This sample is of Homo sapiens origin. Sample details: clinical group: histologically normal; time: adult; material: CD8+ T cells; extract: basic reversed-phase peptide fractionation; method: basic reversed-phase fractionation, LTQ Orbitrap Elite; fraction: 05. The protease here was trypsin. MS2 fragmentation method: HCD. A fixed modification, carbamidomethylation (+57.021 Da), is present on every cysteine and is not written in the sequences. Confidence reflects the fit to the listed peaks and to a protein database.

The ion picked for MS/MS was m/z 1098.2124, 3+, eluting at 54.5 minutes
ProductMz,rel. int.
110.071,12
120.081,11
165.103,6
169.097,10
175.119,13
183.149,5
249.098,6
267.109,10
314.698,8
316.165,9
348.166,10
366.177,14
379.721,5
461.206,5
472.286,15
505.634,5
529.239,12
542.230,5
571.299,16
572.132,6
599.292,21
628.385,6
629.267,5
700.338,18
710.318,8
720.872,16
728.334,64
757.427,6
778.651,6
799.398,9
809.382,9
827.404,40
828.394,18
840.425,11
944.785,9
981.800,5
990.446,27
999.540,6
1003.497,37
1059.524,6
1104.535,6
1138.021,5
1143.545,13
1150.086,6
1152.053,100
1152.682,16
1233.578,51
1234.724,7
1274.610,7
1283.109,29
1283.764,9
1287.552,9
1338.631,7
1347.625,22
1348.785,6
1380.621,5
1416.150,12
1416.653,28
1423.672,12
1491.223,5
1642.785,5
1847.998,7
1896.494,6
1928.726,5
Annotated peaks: 110.071 is imm. H; 120.081 is imm. F; 169.097 is b2-H2O; 175.119 is y1; 314.698 is y5 2+; 316.165 is b3-H2O; 348.166 is int HEV-H2O; 366.177 is int HEV; 472.286 is y4; 529.239 is int HEVY; 542.230 is int FQHE; 571.299 is a5; 599.292 is b5; 628.385 is y5; 700.338 is a6; 710.318 is b6-H2O; 720.872 is y12 2+; 728.334 is b6; 757.427 is y6; 809.382 is b7-H2O; 827.404 is b7; 840.425 is y15 2+; 999.540 is y8; 1059.524 is y20-NH3 2+
Likeliest peptide: VSFQHEVYPAEPATGPAAPSQELEERPLSR (confidence 90%)
Mods: none
Error: -0.2 ppm
Explained intensity: 39%
Bond coverage: 10 of 29
Protein match: Autophagy-related protein 2 homolog A (ATG2A, Q2TAZ0)
Location: 1489-1518
Protein's organism: Homo sapiens
Measured neutral mass: 3291.615 Da